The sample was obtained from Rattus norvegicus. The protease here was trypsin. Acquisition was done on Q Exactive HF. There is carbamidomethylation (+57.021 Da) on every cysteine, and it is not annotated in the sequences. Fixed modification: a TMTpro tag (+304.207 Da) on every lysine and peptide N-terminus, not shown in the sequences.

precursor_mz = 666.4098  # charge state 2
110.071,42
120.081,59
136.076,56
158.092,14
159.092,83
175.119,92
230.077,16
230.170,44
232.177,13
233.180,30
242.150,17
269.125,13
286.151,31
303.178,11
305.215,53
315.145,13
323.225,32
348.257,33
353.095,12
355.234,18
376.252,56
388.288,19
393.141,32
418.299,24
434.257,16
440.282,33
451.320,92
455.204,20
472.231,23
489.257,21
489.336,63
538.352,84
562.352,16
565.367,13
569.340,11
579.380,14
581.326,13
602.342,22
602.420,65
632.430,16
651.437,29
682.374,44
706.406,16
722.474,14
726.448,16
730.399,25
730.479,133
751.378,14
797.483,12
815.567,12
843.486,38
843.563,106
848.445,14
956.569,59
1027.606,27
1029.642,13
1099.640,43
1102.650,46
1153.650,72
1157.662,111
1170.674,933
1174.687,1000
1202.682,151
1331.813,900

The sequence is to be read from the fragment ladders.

With m/z 666.4098 and charge 2+, the precursor has a neutral mass of 1330.805 Da.

The y ions, taken from the C-terminus, build up from water plus a proton (19.018):
y1 175.119: +156.101 = R
y2 303.178: +128.059 = Q
y3 489.257: +186.079 = W
y4 602.342: +113.085 = L/I
y5 730.399: +128.057 = Q
y6 843.486: +113.087 = L/I
y7 956.569: +113.083 = L/I
Step from the final y ion to the whole peptide (MH+): 375.24 = A with the terminal +304.21

The b series goes from the N-terminus, and its starting value is a proton (1.007):
b1 376.252: +375.245 = A with the terminal +304.21
b2 489.336: +113.084 = L/I
b3 602.420: +113.084 = L/I
b4 730.479: +128.059 = Q
b5 843.563: +113.084 = L/I
b6 1029.642: +186.079 = W
From the final b ion to the whole peptide (MH+ minus water): 284.16 = possibly Q + R (order not shown)

ALLQLWQR, calculated mass 1330.805 Da, is the peptide that was matched. The masses do not tell L from I, so that choice is not read from the ladders.

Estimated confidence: 99%
Matched peaks:
ion	m/z
y1-17	158.092
immonium W	159.092
y1	175.119
y2-17	286.151
y2	303.178
cleaved tag	305.215
a1	348.257
b1	376.252
y3-17	472.231
y3	489.257
b2	489.336
y4	602.342
b3	602.420
y5	730.399
b4	730.479
a5	815.567
y6	843.486
b5	843.563
y7	956.569
b6	1029.642
prec	1331.813